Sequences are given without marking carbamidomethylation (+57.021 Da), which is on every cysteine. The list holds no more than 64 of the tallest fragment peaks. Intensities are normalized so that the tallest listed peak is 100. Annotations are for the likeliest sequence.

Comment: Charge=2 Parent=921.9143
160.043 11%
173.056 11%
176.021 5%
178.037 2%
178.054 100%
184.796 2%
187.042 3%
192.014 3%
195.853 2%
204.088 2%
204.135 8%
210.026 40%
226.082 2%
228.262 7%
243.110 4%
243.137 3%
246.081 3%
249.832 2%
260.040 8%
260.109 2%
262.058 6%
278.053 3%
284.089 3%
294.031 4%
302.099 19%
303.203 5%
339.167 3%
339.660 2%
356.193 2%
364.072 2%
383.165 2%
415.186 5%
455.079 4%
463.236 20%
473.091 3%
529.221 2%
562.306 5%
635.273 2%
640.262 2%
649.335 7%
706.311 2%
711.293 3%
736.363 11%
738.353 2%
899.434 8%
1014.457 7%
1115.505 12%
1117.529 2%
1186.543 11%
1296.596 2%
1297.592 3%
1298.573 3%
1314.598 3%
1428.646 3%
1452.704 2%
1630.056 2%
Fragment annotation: no assignments
Match: none found

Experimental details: Species of origin: Temnothorax nylanderi. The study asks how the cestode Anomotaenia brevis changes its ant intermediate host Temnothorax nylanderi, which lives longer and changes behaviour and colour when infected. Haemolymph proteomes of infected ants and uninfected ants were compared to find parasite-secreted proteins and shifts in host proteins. Digestion was done with trypsin. Setup: Q Exactive HF, HCD.